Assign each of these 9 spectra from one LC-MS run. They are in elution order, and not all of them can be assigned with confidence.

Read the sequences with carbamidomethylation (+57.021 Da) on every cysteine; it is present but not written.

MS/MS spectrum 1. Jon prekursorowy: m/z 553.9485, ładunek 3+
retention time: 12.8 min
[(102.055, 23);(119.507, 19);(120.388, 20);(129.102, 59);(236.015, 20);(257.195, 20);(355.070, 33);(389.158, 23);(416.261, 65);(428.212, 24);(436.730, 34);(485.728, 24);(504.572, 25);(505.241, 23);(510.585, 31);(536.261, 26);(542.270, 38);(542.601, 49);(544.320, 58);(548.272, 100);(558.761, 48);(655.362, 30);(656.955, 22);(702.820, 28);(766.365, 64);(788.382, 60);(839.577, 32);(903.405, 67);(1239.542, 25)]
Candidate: KKKDQEDDEQQRL
How sure: very strong, 99%
Monoisotopic mass: 1658.8224 Da | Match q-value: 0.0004 | Measured neutral mass: 1658.824 Da | Residues the ladder does not order: K3-E6, D8-E9, Q11-L13
Labelled peaks:
m/z 548.272: parent-NH3+++
m/z 903.405: y7
m/z 416.261: y3
m/z 766.365: y12++
m/z 788.382: y6
m/z 129.102: b2++
m/z 544.320: y4
m/z 558.761: b9++
m/z 542.270: int EQQR
m/z 436.730: b7++
m/z 655.362: y5-H2O
m/z 485.728: b8-NH3++
m/z 428.212: b7-NH3++
m/z 102.055: Imm-E
m/z 257.195: b2

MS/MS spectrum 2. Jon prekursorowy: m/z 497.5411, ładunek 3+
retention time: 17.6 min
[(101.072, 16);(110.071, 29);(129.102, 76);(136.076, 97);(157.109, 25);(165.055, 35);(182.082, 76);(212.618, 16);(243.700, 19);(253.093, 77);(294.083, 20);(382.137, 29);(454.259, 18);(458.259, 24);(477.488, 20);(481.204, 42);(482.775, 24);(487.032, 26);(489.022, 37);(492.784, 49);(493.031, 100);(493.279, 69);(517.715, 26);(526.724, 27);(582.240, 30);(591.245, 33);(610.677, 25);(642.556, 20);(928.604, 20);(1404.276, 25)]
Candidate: DHEVEGGRGDEQY
How sure: very strong, 98%
Monoisotopic mass: 1489.6070 Da | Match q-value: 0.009 | Measured neutral mass: 1489.601 Da | Residues the ladder does not order: D1-H2, E5-D10
Labelled peaks:
m/z 136.076: Imm-Y
m/z 253.093: b2
m/z 182.082: y1
m/z 481.204: b4
m/z 591.245: b11++
m/z 582.240: b11-H2O++
m/z 382.137: b3
m/z 110.071: Imm-H
m/z 526.724: b10++
m/z 517.715: b10-H2O++
m/z 101.072: Imm-Q

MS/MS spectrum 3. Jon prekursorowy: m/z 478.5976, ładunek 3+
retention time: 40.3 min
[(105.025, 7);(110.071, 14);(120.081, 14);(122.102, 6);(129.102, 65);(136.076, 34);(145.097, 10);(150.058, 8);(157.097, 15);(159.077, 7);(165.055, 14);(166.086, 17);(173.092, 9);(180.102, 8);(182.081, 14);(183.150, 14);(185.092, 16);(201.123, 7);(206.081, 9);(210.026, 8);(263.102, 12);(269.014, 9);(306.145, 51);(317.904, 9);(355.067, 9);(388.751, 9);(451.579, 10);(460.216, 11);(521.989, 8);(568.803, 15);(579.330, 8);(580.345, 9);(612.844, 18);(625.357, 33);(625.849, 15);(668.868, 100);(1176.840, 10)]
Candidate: no confident match
Measured neutral mass: 1432.771 Da

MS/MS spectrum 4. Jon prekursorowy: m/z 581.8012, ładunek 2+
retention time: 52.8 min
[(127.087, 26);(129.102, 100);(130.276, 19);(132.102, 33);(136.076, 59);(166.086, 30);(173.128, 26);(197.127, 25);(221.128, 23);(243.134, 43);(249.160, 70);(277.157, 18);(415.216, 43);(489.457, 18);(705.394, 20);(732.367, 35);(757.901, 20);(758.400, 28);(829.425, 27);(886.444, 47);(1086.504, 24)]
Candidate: unassigned
Measured neutral mass: 1161.588 Da

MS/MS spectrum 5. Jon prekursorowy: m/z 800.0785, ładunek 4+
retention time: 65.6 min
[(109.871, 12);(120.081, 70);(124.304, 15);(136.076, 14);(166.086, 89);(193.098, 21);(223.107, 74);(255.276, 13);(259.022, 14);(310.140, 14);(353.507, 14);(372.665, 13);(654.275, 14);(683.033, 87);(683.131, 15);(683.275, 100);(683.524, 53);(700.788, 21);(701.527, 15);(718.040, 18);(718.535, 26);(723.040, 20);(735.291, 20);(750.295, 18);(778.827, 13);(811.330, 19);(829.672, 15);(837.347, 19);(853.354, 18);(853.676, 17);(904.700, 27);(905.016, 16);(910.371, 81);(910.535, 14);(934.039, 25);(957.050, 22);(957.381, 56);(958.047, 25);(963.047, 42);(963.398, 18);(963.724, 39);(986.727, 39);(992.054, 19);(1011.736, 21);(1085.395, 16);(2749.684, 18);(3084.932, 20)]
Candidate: unknown
Measured neutral mass: 3196.285 Da

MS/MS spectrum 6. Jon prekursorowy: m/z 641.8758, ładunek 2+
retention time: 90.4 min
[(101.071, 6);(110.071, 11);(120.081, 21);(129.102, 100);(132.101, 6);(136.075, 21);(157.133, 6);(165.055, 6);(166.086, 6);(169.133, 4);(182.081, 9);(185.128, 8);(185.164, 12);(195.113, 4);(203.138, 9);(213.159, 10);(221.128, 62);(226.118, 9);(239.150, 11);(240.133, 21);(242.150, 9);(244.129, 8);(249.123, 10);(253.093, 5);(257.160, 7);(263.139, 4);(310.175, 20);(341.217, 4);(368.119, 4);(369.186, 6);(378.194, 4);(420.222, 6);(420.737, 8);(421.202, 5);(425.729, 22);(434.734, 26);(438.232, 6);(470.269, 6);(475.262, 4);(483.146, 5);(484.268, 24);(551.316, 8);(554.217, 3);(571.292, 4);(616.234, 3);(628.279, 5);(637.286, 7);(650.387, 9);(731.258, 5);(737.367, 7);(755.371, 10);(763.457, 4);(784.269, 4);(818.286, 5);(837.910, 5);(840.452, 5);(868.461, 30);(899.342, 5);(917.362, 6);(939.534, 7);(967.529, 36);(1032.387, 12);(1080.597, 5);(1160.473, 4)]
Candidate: QRQASPSIVIAL
How sure: very strong, 98%
Monoisotopic mass: 1281.7405 Da | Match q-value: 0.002 | Measured neutral mass: 1281.737 Da | Residues the ladder does not order: Q1-S5, P6-S7
Labelled peaks:
m/z 967.529: b9
m/z 868.461: b8
m/z 434.734: b8++
m/z 425.729: b8-H2O++
m/z 755.371: b7
m/z 203.138: y2
m/z 185.128: y2-H2O
m/z 939.534: a9
m/z 737.367: b7-H2O
m/z 369.186: b7-H2O++
m/z 101.071: a1
m/z 132.101: y1
m/z 378.194: b7++
m/z 571.292: b5
m/z 475.262: b9-H2O++

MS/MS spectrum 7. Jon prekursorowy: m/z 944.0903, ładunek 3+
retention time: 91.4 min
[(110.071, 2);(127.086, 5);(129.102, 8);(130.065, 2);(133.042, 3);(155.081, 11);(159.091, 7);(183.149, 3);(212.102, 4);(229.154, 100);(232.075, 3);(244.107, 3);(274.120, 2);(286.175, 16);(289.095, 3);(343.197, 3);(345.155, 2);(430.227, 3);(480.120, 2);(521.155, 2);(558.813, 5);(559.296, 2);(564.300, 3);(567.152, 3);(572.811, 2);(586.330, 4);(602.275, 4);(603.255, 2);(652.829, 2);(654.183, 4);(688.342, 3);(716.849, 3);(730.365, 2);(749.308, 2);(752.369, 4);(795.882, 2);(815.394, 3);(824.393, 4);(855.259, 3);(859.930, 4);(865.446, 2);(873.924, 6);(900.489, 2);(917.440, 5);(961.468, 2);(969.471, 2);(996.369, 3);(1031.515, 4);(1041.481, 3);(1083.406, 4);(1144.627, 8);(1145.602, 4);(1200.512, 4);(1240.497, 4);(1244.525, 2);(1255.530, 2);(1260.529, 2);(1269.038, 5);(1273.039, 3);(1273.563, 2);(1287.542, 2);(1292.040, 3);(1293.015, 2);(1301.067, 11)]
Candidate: WGSRVTDVMICAGASGVSSCM[Oxidation]GDSGGPL
How sure: strong, 90%
Monoisotopic mass: 2829.2190 Da | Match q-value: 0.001 | Measured neutral mass: 2829.249 Da | Residues the ladder does not order: W1-G2, S3-V17, S19-C20, G22-D23, P27-L28
Labelled peaks:
m/z 229.154: y2
m/z 286.175: y3
m/z 155.081: int GP
m/z 159.091: Imm-W
m/z 127.086: int GP-CO
m/z 1083.406: y11
m/z 602.275: y7
m/z 212.102: int GGP
m/z 244.107: b2
m/z 343.197: y4
m/z 289.095: int CAG
m/z 133.042: Imm-C(cam)
m/z 232.075: int CA
m/z 996.369: y10
m/z 430.227: y5
m/z 1273.039: b25++
m/z 1244.525: b24++
m/z 749.308: y8
m/z 480.120: int CM[Oxidation]GD
m/z 1293.015: b26-NH3++
m/z 274.120: int IC

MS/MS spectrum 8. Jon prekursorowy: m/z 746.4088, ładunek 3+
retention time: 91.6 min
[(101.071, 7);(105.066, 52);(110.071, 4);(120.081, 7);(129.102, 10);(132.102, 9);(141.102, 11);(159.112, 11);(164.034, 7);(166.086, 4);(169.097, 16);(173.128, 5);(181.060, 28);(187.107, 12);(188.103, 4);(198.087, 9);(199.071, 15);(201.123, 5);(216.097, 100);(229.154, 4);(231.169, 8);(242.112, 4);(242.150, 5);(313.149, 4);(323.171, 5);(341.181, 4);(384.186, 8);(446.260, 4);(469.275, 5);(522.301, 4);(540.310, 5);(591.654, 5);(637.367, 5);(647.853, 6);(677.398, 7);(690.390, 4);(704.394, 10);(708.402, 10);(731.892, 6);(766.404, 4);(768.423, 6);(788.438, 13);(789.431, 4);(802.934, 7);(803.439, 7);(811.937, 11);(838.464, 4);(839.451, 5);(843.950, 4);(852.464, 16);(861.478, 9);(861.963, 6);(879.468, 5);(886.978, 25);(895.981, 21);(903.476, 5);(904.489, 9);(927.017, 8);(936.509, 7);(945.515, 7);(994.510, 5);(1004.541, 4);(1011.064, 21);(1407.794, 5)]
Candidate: unassigned
Measured neutral mass: 2236.205 Da

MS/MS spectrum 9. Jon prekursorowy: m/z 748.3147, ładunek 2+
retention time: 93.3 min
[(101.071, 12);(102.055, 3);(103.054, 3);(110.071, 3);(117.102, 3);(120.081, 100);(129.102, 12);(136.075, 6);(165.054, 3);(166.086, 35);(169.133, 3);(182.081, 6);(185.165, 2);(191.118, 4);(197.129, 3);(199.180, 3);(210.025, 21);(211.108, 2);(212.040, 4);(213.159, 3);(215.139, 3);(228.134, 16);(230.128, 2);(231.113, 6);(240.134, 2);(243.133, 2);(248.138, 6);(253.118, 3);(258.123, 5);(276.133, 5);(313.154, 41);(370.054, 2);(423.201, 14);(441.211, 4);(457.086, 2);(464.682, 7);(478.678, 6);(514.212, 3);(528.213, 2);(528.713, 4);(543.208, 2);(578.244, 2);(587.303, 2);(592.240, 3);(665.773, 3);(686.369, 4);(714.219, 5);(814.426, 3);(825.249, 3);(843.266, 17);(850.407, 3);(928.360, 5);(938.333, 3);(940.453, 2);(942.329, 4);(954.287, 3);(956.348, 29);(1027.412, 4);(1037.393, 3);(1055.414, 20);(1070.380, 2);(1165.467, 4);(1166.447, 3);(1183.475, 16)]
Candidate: no reliable match
Measured neutral mass: 1494.615 Da

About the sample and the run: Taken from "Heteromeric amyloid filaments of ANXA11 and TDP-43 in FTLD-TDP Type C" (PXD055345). The sample was obtained from Homo sapiens. Sample details: material: prefrontal cortex, sarkosyl-insoluble filament extract; clinical group: FTLD-TDP type C; extract: sarkosyl-insoluble, chymotrypsin digest; fraction: 5. The protease here was chymotrypsin. Acquisition: HCD on Q Exactive Plus.